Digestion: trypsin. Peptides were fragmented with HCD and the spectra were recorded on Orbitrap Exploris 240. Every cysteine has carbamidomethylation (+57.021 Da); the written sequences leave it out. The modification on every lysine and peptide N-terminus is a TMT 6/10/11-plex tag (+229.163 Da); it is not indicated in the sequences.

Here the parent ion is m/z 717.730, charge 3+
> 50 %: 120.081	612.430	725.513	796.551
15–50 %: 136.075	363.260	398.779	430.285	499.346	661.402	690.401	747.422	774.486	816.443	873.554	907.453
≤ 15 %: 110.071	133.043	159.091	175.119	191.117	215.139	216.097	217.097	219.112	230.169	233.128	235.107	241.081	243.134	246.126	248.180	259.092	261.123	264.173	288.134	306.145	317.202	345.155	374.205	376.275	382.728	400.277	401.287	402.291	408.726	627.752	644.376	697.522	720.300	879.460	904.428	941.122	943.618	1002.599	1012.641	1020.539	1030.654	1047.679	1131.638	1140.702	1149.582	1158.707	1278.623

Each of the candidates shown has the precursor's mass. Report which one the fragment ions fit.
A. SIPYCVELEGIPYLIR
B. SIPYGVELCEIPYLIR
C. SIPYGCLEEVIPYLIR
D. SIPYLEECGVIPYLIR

Best fit: C
b and y ions matched to peaks: 7 for A, 8 for B, 15 for C and 9 for D.

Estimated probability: 99%
Peak labels:
immonium C(cam): 133.04
immonium Y: 136.08
y(1): 175.12
whole tag: 230.17
b(1): 317.20
internal IPY: 374.21
y(3): 401.29
a(2): 402.29
b(2): 430.29
a(3): 499.35
y(5)-NH3: 644.38
y(5): 661.40
b(4): 690.40
internal PYGCLE: 720.30
b(5): 747.42
y(6): 774.49
y(7): 873.55
a(6): 879.46
b(6): 907.45
y(8): 1002.60
b(7): 1020.54
y(9): 1131.64
b(8): 1149.58
b(9): 1278.62